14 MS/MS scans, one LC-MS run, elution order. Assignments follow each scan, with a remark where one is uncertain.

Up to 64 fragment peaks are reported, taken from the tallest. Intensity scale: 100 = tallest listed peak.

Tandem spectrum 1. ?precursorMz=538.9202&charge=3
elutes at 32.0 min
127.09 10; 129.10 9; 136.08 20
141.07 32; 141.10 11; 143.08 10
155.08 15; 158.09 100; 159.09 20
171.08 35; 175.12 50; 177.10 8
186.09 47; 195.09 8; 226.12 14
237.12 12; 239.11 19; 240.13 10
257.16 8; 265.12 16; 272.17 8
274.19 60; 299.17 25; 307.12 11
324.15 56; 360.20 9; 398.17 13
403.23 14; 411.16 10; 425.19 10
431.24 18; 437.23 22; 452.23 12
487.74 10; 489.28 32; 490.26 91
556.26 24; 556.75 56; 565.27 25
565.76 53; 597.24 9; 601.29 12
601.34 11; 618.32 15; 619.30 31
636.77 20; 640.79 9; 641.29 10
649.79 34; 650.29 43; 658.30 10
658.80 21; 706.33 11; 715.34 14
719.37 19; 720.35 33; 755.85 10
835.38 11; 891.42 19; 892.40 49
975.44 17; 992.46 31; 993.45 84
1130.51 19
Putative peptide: NALWHTGDTESQ(deam)VR (99%)
Mass error: -2.9 ppm
Intensity explained: 66%
Backbone bonds with an ion: 12 of 13
Observed mass: 1613.739 Da
Order not shown by the fragments: N1-A2
Fragment annotation: a2 (158.09), immonium W (159.09), y1 (175.12), b2 (186.09), y4-NH3++ (237.12), int(HT) (239.11), y2-NH3 (257.16), y2 (274.19), b3 (299.17), int(WH) (324.15), y3 (403.23), int(HTGD) (411.16), int(LWH) (437.23), y4 (490.26), y10-H2O++ (556.75), y10++ (565.76), y5-H2O (601.29), y5 (619.30), y11-H2O++ (649.79), y11-NH3++ (650.29), y11++ (658.80), b6-NH3 (706.33), y12++ (715.34), y6 (720.35), y7 (835.38), y8 (892.40), y9-H2O (975.44), y9 (993.45), y10 (1130.51)

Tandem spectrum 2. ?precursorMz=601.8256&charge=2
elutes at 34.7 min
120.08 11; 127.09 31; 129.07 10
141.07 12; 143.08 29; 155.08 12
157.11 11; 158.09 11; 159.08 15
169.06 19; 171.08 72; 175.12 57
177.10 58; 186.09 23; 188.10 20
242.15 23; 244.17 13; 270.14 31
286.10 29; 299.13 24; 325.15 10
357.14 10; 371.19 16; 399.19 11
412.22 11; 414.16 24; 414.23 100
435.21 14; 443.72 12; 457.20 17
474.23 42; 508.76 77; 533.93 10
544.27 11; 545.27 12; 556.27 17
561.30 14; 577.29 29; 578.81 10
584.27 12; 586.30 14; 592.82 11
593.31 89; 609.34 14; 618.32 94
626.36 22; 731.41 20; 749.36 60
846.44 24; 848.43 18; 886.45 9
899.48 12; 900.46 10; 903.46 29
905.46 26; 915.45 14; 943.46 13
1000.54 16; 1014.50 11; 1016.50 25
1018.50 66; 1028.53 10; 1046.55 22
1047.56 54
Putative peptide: RFLC(cam)PPGSLR (85%)
Mass error: -2.0 ppm
Intensity explained: 20%
Backbone bonds with an ion: 5 of 9
Observed mass: 1201.637 Da
Order not shown by the fragments: L3-C4, P5-S8
Fragment annotation: immonium F (120.08), y1-H2O (157.11), y1-NH3 (158.09), y1 (175.12), b4 (577.29), p-H2O++ (592.82), p-NH3++ (593.31), y6-NH3 (609.34), y6 (626.36), y8 (899.48), b8 (915.45), a9 (1000.54), b9 (1028.53), y9 (1046.55)

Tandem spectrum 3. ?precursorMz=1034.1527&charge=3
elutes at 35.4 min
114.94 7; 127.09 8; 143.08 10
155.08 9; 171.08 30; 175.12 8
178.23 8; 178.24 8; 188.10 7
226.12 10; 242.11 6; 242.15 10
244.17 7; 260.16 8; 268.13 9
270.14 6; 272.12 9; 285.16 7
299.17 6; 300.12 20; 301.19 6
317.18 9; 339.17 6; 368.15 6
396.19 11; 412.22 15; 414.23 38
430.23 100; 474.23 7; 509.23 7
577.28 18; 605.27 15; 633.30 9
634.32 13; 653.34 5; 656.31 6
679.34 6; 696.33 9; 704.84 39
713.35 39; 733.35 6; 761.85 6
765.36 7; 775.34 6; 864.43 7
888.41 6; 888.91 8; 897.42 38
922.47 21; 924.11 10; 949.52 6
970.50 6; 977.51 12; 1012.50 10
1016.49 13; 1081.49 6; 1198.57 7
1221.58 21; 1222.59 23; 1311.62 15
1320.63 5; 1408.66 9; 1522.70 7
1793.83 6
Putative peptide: GDTGP(ox)P(ox)GPQGLQGLP(ox)GTGGPP(ox)GENGKPGEP(ox)GP(ox)K (15%) or GDTGPP(ox)GP(ox)QGLQGLP(ox)GTGGPP(ox)GENGKPGEP(ox)GP(ox)K (15%)
Observed mass: 3099.436 Da
Fragment annotation (top candidate): int(GP-CO) (127.09), int(GP(ox)-CO) (143.08), int(GP) (155.08), int(GP(ox)) (171.08), int(PQ) (226.12), y2-H2O (242.15), y2 (260.16), int(P(ox)GP) (268.13), int(TGP(ox)) (272.12), y3-H2O (299.17), int(P(ox)GE) (300.12), y3 (317.18), int(P(ox)GPQ) (396.19), y8-H2O++ (412.22), y4 (430.23), int(P(ox)P(ox)GPQ) (509.23), y13++ (656.31), y14++ (704.84), y7 (713.35), y15++ (733.35), y16++ (761.85), y19-H2O++ (888.41), y19-NH3++ (888.91), y19++ (897.42), y10 (1012.50), y12 (1198.57), y13 (1311.62), y28-NH3++ (1320.63), y14 (1408.66), y16 (1522.70), y19 (1793.83)

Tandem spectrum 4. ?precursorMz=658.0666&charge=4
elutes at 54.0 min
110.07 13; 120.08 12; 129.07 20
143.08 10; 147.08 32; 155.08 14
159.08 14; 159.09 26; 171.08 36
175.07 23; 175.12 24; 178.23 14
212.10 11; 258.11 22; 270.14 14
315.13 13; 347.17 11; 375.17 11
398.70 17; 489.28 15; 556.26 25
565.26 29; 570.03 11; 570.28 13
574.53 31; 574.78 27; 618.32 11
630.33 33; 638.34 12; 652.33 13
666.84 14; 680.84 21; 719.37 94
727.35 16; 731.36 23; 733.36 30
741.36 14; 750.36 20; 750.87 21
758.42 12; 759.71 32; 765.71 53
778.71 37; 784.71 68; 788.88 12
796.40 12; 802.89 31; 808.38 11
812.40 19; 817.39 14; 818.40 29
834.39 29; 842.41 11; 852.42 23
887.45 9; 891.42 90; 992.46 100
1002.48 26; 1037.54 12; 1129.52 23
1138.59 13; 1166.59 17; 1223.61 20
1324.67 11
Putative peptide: SSTGPGEQLRN(deam)ALWHTGDTESQVR as its M+2 isotope (80%) or SSTGPGEQ(deam)LRNALWHTGDTESQVR as its M+2 isotope (10%)
Observed mass: 2628.237 Da (M+2 peak)
Fragment annotation (top candidate): immonium H (110.07), a2 (147.08), int(GP) (155.08), int(TG) (159.08), immonium W (159.09), b2 (175.07), y1 (175.12), int(GPG) (212.10), b3-H2O (258.11), b4-H2O (315.13), y4 (489.28), b11-NH3++ (556.26), y10++ (565.26), y5 (618.32), y6 (719.37), y19+++ (733.36), b14-NH3++ (741.36), y13++ (750.36), y13++ iso1 (750.87), y20+++ (765.71), y21+++ (784.71), b15++ (818.40), y7 (834.39), y8 (891.42), y9 (992.46), y10 (1129.52)

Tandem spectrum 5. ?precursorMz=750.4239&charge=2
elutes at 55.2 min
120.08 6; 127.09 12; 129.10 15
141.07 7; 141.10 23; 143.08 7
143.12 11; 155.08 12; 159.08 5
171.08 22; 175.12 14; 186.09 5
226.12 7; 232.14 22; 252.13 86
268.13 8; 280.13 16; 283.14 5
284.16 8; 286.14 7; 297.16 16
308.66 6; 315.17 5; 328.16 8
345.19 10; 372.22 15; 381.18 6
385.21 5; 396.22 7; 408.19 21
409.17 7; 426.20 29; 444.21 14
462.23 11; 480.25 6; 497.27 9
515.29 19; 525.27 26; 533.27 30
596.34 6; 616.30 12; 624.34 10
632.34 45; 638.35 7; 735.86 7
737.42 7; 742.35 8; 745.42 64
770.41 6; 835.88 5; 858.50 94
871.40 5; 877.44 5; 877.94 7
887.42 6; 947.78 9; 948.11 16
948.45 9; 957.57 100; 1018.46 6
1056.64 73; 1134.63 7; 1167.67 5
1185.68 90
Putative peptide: (cam)-EKEVVLLVATEGR (65%)
Observed mass: 1498.833 Da
Fragment annotation: a1 (159.08), y1 (175.12), y2 (232.14), b2-H2O (297.16), b2 (315.17), b3-H2O (426.20), b3 (444.21), y4 (462.23), b4-H2O (525.27), y5 (533.27), b5-H2O (624.34), y6 (632.34), b6-H2O (737.42), y7 (745.42), y8 (858.50), y9 (957.57), y10 (1056.64), y11-H2O (1167.67), y11 (1185.68)

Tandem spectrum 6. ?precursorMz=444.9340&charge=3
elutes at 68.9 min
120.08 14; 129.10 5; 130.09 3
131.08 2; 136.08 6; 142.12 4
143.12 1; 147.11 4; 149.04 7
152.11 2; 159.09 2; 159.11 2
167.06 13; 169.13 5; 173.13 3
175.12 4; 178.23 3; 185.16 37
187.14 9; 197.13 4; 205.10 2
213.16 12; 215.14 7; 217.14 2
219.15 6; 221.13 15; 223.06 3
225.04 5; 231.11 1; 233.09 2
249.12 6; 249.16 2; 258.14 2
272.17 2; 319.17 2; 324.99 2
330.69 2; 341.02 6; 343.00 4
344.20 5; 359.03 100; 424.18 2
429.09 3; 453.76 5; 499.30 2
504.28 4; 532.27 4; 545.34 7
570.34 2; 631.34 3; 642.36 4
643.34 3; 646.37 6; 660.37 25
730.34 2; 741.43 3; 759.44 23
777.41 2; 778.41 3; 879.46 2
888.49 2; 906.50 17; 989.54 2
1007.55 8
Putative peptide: LVLTFVDRLQ(deam)K (98%)
Mass error: -0.8 ppm
Intensity explained: 40%
Backbone bonds with an ion: 7 of 10
Observed mass: 1331.780 Da
Order not shown by the fragments: L1-V2, R8-Q10
Fragment annotation: immonium F (120.08), y1-H2O (129.10), y1-NH3 (130.09), y1 (147.11), a2 (185.16), b2 (213.16), y2-H2O (258.14), y5++ (330.69), y7++ (453.76), y8++ (504.28), y4 (545.34), y5-H2O (642.36), y5-NH3 (643.34), y5 (660.37), y6-H2O (741.43), y6 (759.44), y7-H2O (888.49), y7 (906.50), y8-H2O (989.54), y8 (1007.55)

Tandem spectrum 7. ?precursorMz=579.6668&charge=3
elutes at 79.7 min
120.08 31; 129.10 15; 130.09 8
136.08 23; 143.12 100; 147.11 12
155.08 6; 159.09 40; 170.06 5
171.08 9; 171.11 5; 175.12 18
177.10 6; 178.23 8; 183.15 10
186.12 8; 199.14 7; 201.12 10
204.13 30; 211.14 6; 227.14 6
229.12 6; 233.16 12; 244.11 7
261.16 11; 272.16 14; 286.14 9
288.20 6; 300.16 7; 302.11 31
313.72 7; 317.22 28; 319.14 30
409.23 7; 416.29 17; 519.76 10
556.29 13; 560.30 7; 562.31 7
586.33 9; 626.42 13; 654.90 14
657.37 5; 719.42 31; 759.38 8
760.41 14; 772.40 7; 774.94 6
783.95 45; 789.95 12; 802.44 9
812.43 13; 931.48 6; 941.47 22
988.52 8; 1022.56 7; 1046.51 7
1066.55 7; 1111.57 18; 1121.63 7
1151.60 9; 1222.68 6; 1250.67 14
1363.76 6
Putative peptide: (cam)-IEEIRLEGNPIVLGK (85%)
Mass error: -2.7 ppm
Intensity explained: 46%
Backbone bonds with an ion: 8 of 14
Observed mass: 1735.979 Da
Order not shown by the fragments: I4-N9, P10-I11
Fragment annotation: y1-H2O (129.10), y1-NH3 (130.09), a1 (143.12), y1 (147.11), b1 (171.11), int(PI-CO) (183.15), y2-H2O (186.12), y2 (204.13), int(PI) (211.14), a2 (272.16), b2 (300.16), y6++ (313.72), y3 (317.22), y4 (416.29), b9++ (556.29), y6 (626.42), y12++ (654.90), y13++ (719.42), y14-H2O++ (774.94), y14++ (783.95), b9 (1111.57)

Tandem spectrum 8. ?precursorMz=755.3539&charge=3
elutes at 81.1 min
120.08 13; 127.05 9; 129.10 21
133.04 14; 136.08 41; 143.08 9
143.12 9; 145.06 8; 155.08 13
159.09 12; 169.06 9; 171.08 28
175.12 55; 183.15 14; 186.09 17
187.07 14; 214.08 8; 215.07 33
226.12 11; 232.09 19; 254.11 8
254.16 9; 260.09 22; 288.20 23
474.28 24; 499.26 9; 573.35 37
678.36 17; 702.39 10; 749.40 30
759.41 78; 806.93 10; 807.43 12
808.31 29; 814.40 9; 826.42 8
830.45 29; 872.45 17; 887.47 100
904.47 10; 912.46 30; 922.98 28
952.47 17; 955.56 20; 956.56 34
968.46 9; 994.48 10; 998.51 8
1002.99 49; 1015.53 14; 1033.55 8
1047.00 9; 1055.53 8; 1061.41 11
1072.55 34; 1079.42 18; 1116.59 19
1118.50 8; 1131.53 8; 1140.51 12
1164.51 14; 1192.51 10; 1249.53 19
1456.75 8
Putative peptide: (cam)-DSC(cam)TMRPSSLGQGAGEVWLR (65%) or D(cam)SC(cam)TMRPSSLGQGAGEVWLR (10%)
Observed mass: 2263.040 Da
Fragment annotation (top candidate): immonium C(cam) (133.04), a1 (145.06), immonium W (159.09), int(GE-H2O) (169.06), y1 (175.12), int(GQ) (186.09), int(GE) (187.07), a2 (232.09), int(RP) (254.16), b2 (260.09), y2 (288.20), y3 (474.28), y9-H2O++ (499.26), y4 (573.35), y5 (702.39), y6 (759.41), y15++ (806.93), y15++ iso1 (807.43), b6 (808.31), y7 (830.45), y16++ (872.45), y8 (887.47), y17++ (922.98), y18-NH3++ (994.48), y9-NH3 (998.51), y18++ (1002.99), y9 (1015.53), y10-NH3 (1055.53), b9-H2O (1061.41), y10 (1072.55), b9 (1079.42), a10 (1164.51), b10 (1192.51), b11 (1249.53), y14 (1456.75)

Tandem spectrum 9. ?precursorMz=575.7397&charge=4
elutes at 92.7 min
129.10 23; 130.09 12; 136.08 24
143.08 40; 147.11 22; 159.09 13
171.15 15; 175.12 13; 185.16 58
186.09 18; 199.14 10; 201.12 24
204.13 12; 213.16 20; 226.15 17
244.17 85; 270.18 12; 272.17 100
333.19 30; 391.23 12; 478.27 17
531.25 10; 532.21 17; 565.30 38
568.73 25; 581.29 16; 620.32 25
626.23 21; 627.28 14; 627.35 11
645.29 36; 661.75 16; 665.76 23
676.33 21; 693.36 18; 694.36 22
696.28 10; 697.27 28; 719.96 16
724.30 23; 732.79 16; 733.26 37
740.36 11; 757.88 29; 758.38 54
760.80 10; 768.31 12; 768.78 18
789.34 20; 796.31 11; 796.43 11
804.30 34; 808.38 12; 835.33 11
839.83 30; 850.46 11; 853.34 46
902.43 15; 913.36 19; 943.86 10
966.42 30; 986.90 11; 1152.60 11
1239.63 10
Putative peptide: AAANFFSASC(cam)VPC(cam)ADQSSFPK plus a calcium ion in place of two protons (+37.947 Da), site not determined (90%)
Observed mass: 2298.930 Da
Fragment annotation: y1-H2O (129.10), y1-NH3 (130.09), b2 (143.08), y1 (147.11), y2-H2O (226.15), y2 (244.17), y3 (391.23), y4 (478.27), y5 (565.30), y6-NH3 (676.33), y6 (693.36), y13++ (760.80), y14++ (796.31), y15++ (839.83), y16++ (913.36), y17++ (986.90)

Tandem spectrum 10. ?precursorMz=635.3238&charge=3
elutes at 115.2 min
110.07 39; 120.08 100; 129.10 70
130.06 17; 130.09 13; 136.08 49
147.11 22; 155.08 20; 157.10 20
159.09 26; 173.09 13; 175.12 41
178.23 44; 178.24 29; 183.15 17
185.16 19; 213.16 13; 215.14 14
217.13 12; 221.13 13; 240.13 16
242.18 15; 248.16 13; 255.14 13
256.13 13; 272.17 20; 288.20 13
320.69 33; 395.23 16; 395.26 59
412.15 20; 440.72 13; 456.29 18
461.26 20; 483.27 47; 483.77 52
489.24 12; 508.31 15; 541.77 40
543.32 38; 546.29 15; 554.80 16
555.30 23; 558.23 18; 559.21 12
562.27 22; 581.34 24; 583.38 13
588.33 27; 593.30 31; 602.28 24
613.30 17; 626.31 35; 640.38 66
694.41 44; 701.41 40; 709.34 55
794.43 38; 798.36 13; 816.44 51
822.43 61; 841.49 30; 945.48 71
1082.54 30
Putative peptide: (carb)-RFNTFIHEDIWNIR (60%)
Observed mass: 1902.950 Da
Fragment annotation: immonium H (110.07), immonium F (120.08), immonium W (159.09), y1 (175.12), y2 (288.20), y8++ (541.77), b4 (562.27), y4 (588.33), b9++ (602.28), y5 (701.41), b5 (709.34), a6 (794.43), y6 (816.44), b6 (822.43), y7 (945.48), y8 (1082.54)

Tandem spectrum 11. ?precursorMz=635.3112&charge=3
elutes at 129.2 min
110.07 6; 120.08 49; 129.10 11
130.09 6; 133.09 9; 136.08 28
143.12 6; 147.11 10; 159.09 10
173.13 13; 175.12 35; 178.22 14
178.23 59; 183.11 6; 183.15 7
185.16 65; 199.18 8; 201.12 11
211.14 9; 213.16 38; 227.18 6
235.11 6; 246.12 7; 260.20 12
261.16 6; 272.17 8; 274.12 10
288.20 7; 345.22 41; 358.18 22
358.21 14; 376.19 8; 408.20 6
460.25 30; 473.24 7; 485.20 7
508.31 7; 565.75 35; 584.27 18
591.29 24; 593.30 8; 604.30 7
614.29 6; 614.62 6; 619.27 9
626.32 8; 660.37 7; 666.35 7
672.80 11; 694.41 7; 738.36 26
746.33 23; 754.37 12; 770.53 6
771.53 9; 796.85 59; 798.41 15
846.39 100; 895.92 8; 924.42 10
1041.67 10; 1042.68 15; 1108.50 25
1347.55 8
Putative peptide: LVVTFVDPSGEFMDAVR plus a sodium ion in place of a proton (+21.982 Da), site not determined (90%)
Observed mass: 1902.912 Da
Fragment annotation: immonium F (120.08), int(VT-CO) (173.13), y1 (175.12), int(VT-H2O) (183.11), a2 (185.16), int(VT) (201.12), b2 (213.16), y3 (345.22), y4 (460.25), int(TFVD(na)) (485.20), y5 (591.29), y12++ (672.80), y6 (738.36), y13++ (746.33), y14++ (796.85), y15++ (846.39), y16++ (895.92), y8 (924.42), y10 (1108.50)

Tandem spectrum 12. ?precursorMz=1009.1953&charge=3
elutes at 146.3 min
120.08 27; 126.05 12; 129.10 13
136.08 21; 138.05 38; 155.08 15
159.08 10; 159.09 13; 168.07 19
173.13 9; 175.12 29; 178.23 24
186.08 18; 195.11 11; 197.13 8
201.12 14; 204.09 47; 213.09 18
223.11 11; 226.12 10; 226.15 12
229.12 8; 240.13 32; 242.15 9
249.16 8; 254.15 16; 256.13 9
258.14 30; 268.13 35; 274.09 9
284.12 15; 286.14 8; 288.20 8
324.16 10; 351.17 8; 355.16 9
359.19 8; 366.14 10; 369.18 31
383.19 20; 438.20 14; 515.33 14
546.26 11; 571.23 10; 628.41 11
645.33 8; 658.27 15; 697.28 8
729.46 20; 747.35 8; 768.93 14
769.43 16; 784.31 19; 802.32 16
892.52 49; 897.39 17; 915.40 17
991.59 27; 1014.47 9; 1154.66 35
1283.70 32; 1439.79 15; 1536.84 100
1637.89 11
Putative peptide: (cam)-EVTSDSGSIVVSGLTPGVEYVYTIQVLR (35%)
Observed mass: 3024.564 Da
Fragment annotation: immonium Y (136.08), int(PG) (155.08), a1 (159.08), int(VT-CO) (173.13), y1 (175.12), int(VT) (201.12), int(VE) (229.12), int(IQ) (242.15), int(PGV) (254.15), int(TPG) (256.13), a2 (258.14), b2-H2O (268.13), b2 (286.14), y2 (288.20), a3 (359.19), b3-H2O (369.18), int(PGVE) (383.19), y4 (515.33), int(PGVEY) (546.26), b5-H2O (571.23), y5 (628.41), int(PGVEYV) (645.33), b6-H2O (658.27), y6 (729.46), y13++ (768.93), y13++ iso1 (769.43), b8-H2O (802.32), y7 (892.52), b9-H2O (915.40), y8 (991.59), b10-H2O (1014.47), y9 (1154.66), y10 (1283.70), y12 (1439.79), y13 (1536.84), y14 (1637.89)

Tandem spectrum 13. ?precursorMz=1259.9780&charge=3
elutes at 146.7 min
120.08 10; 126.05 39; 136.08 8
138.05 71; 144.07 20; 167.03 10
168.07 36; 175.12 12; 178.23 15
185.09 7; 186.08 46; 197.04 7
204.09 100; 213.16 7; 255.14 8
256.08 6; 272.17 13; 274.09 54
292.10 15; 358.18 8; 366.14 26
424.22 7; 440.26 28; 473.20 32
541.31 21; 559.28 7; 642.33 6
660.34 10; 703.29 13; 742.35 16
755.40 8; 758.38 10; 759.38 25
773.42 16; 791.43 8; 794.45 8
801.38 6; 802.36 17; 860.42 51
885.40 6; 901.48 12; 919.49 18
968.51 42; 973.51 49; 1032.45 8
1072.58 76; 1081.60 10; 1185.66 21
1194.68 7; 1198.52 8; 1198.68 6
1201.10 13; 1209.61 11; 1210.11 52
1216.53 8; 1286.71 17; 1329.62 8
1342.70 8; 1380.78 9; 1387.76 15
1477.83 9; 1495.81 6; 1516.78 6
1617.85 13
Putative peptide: ATGVFTTLQPGSSIPPYNTEVTETTIVITW(diox)TPAPR (40%)
Observed mass: 3776.912 Da
Fragment annotation: immonium F (120.08), immonium Y (136.08), y1 (175.12), y2-NH3 (255.14), y2 (272.17), int(PPY) (358.18), y4 (440.26), y5 (541.31), b6-H2O (559.28), b7-H2O (660.34), y6-NH3 (742.35), y6 (759.38), b8-H2O (773.42), b8 (791.43), y7 (860.42), b9-H2O (901.48), b9 (919.49), y8 (973.51), y9 (1072.58), y10 (1185.66), y21-NH3++ (1201.10), y21++ (1209.61), y11 (1286.71), b14-H2O (1342.70), y12 (1387.76), y14 (1617.85)

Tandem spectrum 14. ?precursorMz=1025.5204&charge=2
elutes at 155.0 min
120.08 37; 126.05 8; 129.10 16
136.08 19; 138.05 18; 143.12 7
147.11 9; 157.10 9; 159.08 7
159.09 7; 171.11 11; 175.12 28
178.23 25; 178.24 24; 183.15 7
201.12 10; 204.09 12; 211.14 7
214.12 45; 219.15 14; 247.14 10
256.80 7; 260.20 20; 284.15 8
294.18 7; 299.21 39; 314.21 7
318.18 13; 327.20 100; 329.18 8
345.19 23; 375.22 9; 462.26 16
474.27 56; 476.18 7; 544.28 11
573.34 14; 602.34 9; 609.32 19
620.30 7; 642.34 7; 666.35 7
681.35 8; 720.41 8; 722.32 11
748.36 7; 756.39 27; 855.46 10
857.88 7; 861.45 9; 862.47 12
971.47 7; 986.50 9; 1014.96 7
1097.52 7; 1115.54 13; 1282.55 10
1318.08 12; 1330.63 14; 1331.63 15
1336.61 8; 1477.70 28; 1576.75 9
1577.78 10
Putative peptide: (carb)-LGLFVFSQEMVFFSDLK (90%)
Mass error: -0.9 ppm
Intensity explained: 60%
Backbone bonds with an ion: 15 of 16
Observed mass: 2049.026 Da
Order not shown by the fragments: S7-Q8
Fragment annotation: immonium F (120.08), a1 (129.10), int(GL-CO) (143.12), y1 (147.11), b1 (157.10), int(GL) (171.11), b2 (214.12), int(FV-CO) (219.15), int(FV) (247.14), y2 (260.20), a3 (299.21), int(GLF) (318.18), b3 (327.20), y3 (375.22), y4 (462.26), b4 (474.27), int(SQEM) (476.18), b5 (573.34), y5 (609.32), b6 (720.41), y6 (756.39), y7 (855.46), y8 (986.50), y9-H2O (1097.52), y9 (1115.54), y11 (1330.63), y11 iso1 (1331.63), y12 (1477.70)

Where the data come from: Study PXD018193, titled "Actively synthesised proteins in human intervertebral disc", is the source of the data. The sample was sourced from Homo sapiens. Conditions of this sample: material: annulus fibrosus; treatment: ex vivo explant culture with heavy arginine and lysine in hypoxia (1% oxygen); time: 7 days; medium: arginine- and lysine-free alpha-MEM with 10% dialysed FBS, Arg6 and Lys4. Cleaved with trypsin. The measurements used Orbitrap Fusion Lumos as the mass spectrometer and HCD for fragmentation.